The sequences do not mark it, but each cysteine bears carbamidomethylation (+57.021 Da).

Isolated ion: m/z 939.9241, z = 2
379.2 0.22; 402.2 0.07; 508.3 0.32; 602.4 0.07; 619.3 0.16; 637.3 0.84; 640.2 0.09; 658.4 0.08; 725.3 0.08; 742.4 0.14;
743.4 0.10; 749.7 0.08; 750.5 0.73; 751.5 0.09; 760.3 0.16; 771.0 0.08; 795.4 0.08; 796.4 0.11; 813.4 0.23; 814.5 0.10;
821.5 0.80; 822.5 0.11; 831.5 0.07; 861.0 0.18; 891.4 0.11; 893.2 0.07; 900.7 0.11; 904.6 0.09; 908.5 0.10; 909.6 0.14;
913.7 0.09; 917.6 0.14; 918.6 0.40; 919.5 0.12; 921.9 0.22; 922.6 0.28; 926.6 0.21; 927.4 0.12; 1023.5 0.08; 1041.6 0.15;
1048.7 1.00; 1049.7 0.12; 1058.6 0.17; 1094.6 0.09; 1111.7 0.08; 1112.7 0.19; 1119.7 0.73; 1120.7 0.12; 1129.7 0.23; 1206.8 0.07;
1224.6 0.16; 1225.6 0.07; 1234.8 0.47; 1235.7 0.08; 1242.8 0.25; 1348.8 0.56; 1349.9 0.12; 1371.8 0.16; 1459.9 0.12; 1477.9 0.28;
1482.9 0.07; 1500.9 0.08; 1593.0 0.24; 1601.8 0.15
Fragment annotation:
379.2  y3 +TMK
508.3  y4 +E
637.3  y5 +E
750.5  y6 +L
821.5  y7 +A
1048.7  y9 +LN
1119.7  y10 +A
1234.8  y11 +D
1348.8  y12 +N
1477.9  y13 +E
1593.0  y14 +D
861.0  y16^2 +GA
904.6  y17^2 +S
402.2  b5
760.3  b8 +END
831.5  b9 +A
1058.6  b11 +LN
1129.7  b12 +A
1242.8  b13 +L
1371.8  b14 +E
1500.9  b15 +E
1601.8  b16 +T
917.6  y8-18
918.6  y8-17
742.4  b8-18
813.4  b9-18
926.6  b10-18
1041.6  b11-17
1111.7  b12-18
1112.7  b12-17
1224.6  b13-18
1482.9  b15-18
751.5  y6 isotope
822.5  y7 isotope
919.5  y8-17 isotope
927.4  b10-18 isotope
1049.7  y9 isotope
1120.7  y10 isotope
1235.7  y11 isotope
1349.9  y12 isotope
Proposed sequence: ASGADENDALNALEETMK, near certain
Mods: none | Monoisotopic mass: 1877.8313 Da | Mass error: +1.3 ppm | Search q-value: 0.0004 | Protein match: Phosphocarrier protein HPr (ptsH, P08877) | Position in protein: 65-82 | Neutral mass: 1877.834 Da | Peptide ends: one end was not made by the enzyme

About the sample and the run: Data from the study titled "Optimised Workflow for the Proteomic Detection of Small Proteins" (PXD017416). In terms of species, the sample is from Bacillus subtilis subsp. subtilis str. 168. Experimental condition: strain: 168 trp+; material: cells (intracellular proteins); extract: Lys-C digest; method: LTQ Orbitrap Elite, CID. Spectra were acquired by CID fragmentation. Fragment m/z values are accurate only to about 0.5.